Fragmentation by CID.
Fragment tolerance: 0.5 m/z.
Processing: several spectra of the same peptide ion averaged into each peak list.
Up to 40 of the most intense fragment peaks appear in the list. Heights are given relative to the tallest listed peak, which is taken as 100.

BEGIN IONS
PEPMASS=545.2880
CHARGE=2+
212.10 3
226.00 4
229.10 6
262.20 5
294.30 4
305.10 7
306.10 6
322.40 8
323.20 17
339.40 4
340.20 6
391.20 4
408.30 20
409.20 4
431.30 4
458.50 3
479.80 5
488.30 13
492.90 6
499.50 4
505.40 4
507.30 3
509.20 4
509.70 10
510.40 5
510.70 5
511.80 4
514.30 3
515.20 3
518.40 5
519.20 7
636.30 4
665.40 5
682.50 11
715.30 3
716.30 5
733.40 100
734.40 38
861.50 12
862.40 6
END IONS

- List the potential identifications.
  NNKPLDNFK
Reliability: firm
Alternative assignments: -

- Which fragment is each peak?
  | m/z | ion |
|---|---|
| 294.30 | y(2) |
| 408.30 | y(3) |
| 262.20 | y(4)++ |
| 636.30 | y(5) |
| 733.40 | y(6) |
| 861.50 | y(7) |
| 431.30 | y(7)++ |
| 488.30 | y(8)++ |
| 229.10 | b(2) |
| 682.50 | b(6) |
| 391.20 | y(3)-NH3 |
| 715.30 | y(6)-H2O |
| 716.30 | y(6)-NH3 |
| 212.10 | b(2)-NH3 |
| 340.20 | b(3)-NH3 |
| 665.40 | b(6)-NH3 |
| 409.20 | y(3) iso1 |
| 734.40 | y(6) iso1 |
| 862.40 | y(7) iso1 |

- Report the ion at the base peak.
  The ion y(6) gives the peak at m/z 733.40; it corresponds to the last 6 residues (PLDNFK), charge 1+.